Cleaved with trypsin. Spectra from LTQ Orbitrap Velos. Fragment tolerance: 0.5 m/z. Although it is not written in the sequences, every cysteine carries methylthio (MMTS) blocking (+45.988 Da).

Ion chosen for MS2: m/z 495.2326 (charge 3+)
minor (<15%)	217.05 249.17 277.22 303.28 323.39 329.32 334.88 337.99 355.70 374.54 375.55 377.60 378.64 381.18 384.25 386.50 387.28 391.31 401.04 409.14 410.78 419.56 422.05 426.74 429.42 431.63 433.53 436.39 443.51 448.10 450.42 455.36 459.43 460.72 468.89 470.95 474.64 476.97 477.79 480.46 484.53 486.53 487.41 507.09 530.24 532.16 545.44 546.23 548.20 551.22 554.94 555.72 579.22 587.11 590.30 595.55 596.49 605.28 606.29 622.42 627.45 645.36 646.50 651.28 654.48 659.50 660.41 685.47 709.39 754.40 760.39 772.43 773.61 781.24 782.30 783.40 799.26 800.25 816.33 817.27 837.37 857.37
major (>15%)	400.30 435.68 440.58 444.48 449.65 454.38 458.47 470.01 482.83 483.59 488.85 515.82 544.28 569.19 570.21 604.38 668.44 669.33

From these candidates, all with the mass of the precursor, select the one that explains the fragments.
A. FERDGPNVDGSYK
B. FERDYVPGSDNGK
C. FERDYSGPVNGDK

Option A, FERDGPNVDGSYK. Number of matched b and y ions: 20 for A, 14 for B and 13 for C.

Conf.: 99%
Interpreted peaks: b(2) 277.22 | b(7)(2+) 409.14 | y(4) 454.38 | y(4) isotope 455.36 | b(8)(2+) 458.47 | b(9)(2+) 515.82 | b(10)(2+) 544.28 | b(4) 548.20 | y(5) 569.19 | y(5) isotope 570.21 | y(11)(2+) 604.38 | y(6) 668.44 | y(7) 782.30 | y(7) isotope 783.40 | b(7) 816.33 | b(7) isotope 817.27